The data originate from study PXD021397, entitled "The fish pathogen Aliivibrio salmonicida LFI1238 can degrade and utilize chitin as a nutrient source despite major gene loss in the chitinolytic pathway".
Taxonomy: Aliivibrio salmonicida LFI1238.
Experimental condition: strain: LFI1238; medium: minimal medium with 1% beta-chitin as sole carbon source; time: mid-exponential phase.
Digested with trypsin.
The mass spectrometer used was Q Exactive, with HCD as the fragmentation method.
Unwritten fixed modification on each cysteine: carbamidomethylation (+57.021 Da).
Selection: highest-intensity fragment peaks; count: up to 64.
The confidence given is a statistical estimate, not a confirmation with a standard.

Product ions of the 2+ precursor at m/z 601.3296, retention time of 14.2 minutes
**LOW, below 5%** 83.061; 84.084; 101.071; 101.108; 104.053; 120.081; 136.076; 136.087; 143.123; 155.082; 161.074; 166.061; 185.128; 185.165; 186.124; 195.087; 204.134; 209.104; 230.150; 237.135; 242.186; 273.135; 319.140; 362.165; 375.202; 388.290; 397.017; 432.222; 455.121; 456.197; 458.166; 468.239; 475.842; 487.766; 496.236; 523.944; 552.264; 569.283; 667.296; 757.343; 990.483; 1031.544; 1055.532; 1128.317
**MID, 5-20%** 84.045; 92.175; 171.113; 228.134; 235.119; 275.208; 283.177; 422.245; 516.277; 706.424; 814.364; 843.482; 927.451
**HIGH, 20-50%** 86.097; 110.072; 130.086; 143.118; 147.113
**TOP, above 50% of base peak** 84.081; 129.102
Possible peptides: {"AVGMHGNFIKK": "99%"}
Precursor mass error: +0.7 ppm; Share of listed intensity explained: 83%; Cleavages seen: 8 of 10; Protein: Trimethylamine-N-oxide reductase (torA, B6ES41); Location: 164-174; Neutral mass: 1200.645 Da; Residues whose order the peaks leave open: A1-V2, G6-N7
Assigned peaks:
84.081 → Imm-K-NH3
86.097 → Imm-L/I
101.108 → Imm-K
104.053 → Imm-M
110.072 → Imm-H
120.081 → Imm-F
129.102 → y1-H2O
130.086 → y1-NH3
143.118 → a2
147.113 → y1
171.113 → b2
195.087 → int(HG)
228.134 → b3
242.186 → int(IK)
275.208 → y2
319.140 → int(GNF)
375.202 → int(NFI)
388.290 → y3
422.245 → y7++
432.222 → int(GNFI)
456.197 → int(HGNF)
468.239 → a5
487.766 → y8++
496.236 → b5
516.277 → y9++
667.296 → b7
706.424 → y6
814.364 → b8
843.482 → y7
927.451 → b9
1031.544 → y9